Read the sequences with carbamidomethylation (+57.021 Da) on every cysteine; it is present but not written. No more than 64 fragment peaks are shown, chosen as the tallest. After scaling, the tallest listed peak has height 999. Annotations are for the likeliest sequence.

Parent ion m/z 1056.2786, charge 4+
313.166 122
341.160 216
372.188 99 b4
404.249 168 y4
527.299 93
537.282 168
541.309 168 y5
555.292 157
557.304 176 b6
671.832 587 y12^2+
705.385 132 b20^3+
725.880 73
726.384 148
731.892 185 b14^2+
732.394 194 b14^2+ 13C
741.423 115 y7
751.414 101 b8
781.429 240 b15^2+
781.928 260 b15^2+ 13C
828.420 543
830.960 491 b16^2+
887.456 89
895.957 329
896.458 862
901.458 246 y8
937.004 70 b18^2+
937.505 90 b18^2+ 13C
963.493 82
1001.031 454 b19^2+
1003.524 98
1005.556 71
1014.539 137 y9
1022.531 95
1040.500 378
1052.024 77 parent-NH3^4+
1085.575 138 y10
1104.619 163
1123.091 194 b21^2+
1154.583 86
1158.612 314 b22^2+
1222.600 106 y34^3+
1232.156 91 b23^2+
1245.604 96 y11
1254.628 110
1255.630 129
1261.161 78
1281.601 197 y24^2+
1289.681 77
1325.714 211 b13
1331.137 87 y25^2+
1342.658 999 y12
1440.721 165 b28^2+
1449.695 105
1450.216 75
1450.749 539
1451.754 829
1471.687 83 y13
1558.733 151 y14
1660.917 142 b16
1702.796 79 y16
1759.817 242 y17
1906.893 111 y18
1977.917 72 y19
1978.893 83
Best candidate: AQATGKPPQYIAVHVVPDQLMAFGGSSEPCALCSLHSIGK
Match probability: 99%
Bonds covered: 24 of 39
Protein: Macrophage migration inhibitory factor (MIF, P14174)
Taxon: Homo sapiens
Stretches of unproven order: A1-T4, G5-K6, Q9-V13, P17-D18, G25-S26, S34-L35, S37-K40

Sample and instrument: The origin of the sample is Homo sapiens. Experimental condition: run type: fraction series; strain: Hep3B; material: cells; health: hepatocellular carcinoma; method: Q Exactive, data-dependent LC-MS/MS; fraction: fraction 16. Peptide fragmentation: HCD.